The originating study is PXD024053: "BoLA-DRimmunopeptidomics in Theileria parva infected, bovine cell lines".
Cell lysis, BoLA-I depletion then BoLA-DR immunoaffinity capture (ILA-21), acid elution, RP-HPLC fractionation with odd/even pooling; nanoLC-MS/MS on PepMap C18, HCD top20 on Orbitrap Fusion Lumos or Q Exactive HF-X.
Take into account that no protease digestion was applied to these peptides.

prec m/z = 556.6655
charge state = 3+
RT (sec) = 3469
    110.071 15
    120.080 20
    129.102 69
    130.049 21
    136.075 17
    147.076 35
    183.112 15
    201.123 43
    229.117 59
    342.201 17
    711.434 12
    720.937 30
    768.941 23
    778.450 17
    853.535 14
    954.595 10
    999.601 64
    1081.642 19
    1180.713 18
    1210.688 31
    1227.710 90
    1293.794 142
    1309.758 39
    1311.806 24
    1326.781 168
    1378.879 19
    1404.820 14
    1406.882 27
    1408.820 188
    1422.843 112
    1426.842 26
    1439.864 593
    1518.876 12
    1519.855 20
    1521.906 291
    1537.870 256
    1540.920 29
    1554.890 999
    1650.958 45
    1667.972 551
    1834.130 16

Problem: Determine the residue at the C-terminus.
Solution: Glutamine [Q].

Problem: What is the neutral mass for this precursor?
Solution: 1666.975 Da, the result of (m/z minus 1.00728) times 3.

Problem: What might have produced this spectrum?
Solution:
- IDLVLDRIRKLADQ - firm

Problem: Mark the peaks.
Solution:
| m/z | ion |
|---|---|
| 1554.890 | y13 |
| 1439.864 | y12 |
| 1667.972 | precursor |
| 1521.906 | b13 |
| 1537.870 | y13-17 |
| 1326.781 | y11 |
| 1422.843 | y12-17 |
| 1227.710 | y10 |
| 999.601 | y8 |
| 229.117 | b2 |
| 201.123 | a2 |
| 1309.758 | y11-17 |
| 147.076 | y1 |
| 1210.688 | y10-17 |
| 1406.882 | b12 |
| 768.941 | y13-18^2+ |
| 130.049 | y1-17 |
| 1378.879 | a12 |
| 342.201 | b3 |
| 711.434 | y12-18^2+ |

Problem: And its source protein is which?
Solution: Tubulin alpha-1B chain (P81947), residues 115 to 128 (other genes whose proteins hold it: 3).

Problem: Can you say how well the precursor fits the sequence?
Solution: m/z (calc) = 556.6649; error = +1.0 ppm.